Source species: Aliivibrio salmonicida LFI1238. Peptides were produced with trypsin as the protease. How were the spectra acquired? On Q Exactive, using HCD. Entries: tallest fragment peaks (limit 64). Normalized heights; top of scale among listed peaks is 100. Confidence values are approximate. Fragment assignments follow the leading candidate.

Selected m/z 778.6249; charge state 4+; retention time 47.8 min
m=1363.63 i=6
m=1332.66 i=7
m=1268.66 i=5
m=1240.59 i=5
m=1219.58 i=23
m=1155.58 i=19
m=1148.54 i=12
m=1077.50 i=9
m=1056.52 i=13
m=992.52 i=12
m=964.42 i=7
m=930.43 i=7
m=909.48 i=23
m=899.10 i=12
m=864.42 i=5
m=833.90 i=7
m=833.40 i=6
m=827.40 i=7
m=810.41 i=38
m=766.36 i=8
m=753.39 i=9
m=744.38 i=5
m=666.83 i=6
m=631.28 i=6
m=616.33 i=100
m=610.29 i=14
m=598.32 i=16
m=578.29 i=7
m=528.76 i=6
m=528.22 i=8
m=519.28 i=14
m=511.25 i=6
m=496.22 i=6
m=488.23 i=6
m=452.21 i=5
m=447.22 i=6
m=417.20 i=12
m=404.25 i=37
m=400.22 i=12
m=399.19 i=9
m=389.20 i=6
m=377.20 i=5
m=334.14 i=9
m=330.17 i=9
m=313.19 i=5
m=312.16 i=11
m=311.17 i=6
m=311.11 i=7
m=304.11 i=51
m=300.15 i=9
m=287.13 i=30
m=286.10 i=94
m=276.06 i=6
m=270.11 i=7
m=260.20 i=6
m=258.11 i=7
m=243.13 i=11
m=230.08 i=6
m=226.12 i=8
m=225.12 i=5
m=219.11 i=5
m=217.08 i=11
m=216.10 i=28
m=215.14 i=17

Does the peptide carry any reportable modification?
Yes, it bears carbamidomethylation on C9, oxidation on M19 and deamidation on N24.

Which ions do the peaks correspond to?
260.20 y2+ +IK; 404.25 y4+ +GS; 519.28 y5+ +N[+0.9840]; 616.33 y6+ +P; 753.39 y7+ +H; 377.20 y7++; 810.41 y8+ +G; 909.48 y9+ +V; 1056.52 y10+ +M[+15.9949]; 528.76 y10++; 1219.58 y11+ +Y; 610.29 y11++; 1332.66 y12+ +I; 666.83 y12++; 833.40 y15++ +DAF; 1148.54 y20++; 1240.59 y22++ +AL; 827.40 y22+++; 899.10 y24+++ +SQ; 304.11 b3+ +SSE; 417.20 b4+ +L; 598.32 y6-H2O+; 300.15 y6-NH3++; 992.52 y10-CH4SO+; 1155.58 y11-CH4SO+; 578.29 y11-CH4SO++; 1268.66 y12-CH4SO+; 286.10 b3-H2O+; 399.19 b4-H2O+; 389.20 a4+; 215.14 internal EL-CO; 216.10 internal SQ; 217.08 internal SE; 219.11 internal AF; 225.12 internal EL-H2O; 243.13 internal EL; 270.11 internal PN[+0.9840]G; 276.06 internal C[+57.0215]D; 287.13 internal SQA; 311.11 internal YM[+15.9949]; 312.16 internal SEL-H2O; 313.19 internal QAL; 330.17 internal SEL; 334.14 internal DAF; 400.22 internal LSQA; 447.22 internal IDAF; 833.90 y15++ M+1

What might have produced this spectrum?
* SSELSQALC[+57.0215]DNKIDAFIYM[+15.9949]VGHPN[+0.9840]GSIK 0.99